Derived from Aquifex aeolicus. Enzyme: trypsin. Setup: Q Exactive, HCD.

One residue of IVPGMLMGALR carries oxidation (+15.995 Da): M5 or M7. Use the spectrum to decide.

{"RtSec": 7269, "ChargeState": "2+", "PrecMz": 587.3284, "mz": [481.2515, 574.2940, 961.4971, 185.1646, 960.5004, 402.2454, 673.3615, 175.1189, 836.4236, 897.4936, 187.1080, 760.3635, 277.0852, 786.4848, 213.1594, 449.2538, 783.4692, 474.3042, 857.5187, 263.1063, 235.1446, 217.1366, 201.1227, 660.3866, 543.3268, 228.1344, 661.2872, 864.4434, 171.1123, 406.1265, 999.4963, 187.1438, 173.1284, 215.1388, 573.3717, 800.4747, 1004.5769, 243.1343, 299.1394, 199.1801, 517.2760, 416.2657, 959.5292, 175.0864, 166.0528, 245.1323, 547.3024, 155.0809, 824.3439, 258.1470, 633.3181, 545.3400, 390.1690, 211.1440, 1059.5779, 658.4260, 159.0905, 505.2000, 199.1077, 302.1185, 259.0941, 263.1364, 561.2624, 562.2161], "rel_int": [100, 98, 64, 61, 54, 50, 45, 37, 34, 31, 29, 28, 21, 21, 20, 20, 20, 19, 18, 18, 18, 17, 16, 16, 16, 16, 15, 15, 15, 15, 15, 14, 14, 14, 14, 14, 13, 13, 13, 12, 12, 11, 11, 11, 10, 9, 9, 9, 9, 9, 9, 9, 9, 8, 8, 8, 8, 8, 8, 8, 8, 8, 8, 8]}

A modification at M5 accounts for y5+ at 547.3024 and y6+ at 660.3866, whereas one at M7 does not. The site turns out to be M5: IVPGM(+15.99)LMGALR.

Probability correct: 0.99
Matched peaks: y9++ at 481.2515; y9+ at 961.4971; a2+ at 185.1646; y1+ at 175.1189; y9-CH4SO+ at 897.4936; b2+ at 213.1594; y9-CH4SO++ at 449.2538; y6+ at 660.3866; y8+ at 864.4434; y4+ at 416.2657; y5+ at 547.3024; int(PGM(+15.99)) at 302.1185
Likely interfering peptide: M(+15.99)EEVGVVYYVGDGVAR, 3+, precursor 586.95. Ions: b2+ at 277.0852; y4+ at 402.2454; b3+ at 406.1265; b4+ at 505.2000; y5+ at 517.2760; b5+ at 562.2161; y6+ at 574.2940; b6+ at 661.2872; y7+ at 673.3615; y8+ at 836.4236; y9+ at 999.4963